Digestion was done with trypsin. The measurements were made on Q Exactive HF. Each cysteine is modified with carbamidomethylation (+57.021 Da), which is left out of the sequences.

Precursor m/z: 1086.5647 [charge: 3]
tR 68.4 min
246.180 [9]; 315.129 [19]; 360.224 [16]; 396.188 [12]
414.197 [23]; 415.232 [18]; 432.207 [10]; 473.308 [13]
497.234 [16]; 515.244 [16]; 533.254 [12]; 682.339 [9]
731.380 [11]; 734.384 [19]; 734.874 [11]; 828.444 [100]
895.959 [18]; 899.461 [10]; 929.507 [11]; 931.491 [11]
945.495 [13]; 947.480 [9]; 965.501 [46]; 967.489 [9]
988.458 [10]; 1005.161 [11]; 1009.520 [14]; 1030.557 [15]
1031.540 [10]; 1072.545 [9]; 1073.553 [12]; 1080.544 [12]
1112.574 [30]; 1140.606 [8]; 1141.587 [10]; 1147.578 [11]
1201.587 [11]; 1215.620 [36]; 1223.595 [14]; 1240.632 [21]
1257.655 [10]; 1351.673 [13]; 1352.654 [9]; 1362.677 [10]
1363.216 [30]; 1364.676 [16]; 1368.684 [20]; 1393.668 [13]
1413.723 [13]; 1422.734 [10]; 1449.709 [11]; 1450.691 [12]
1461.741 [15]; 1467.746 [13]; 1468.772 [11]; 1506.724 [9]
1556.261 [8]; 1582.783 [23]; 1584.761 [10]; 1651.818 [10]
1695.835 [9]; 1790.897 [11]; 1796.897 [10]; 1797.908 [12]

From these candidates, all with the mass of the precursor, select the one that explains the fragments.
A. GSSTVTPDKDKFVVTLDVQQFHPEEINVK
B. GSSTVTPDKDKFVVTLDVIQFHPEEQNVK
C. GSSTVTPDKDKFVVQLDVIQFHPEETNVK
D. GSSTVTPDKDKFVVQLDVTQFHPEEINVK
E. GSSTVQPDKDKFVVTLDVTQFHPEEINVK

A; GSSTVTPDKDKFVVTLDVQQFHPEEINVK.

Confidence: 0.99
Annotation: {"y2": 246.180, "b4-H2O": 315.129, "y3": 360.224, "b5-H2O": 414.197, "b5": 432.207, "y4": 473.308, "b6-H2O": 515.244, "b6": 533.254, "internal PEEINV": 682.339, "y6": 731.380, "y12^2": 734.384, "y7": 828.444, "b17^2": 895.959, "b18^2": 945.495, "y8-H2O": 947.480, "y8": 965.501, "b10": 988.458, "b19^2": 1009.520, "b20^2": 1073.553, "parent-H2O^3": 1080.544, "y9": 1112.574, "b22^2": 1215.620, "y10-NH3": 1223.595, "y10": 1240.632, "y11-NH3": 1351.673, "b13": 1362.677, "y23^2": 1363.216, "y11": 1368.684, "y24^2": 1413.723, "b26^2": 1449.709, "b14": 1461.741, "y12": 1467.746, "b27^2": 1506.724, "b28^2": 1556.261, "y13": 1582.783, "b17": 1790.897, "y15": 1796.897, "y15+i": 1797.908}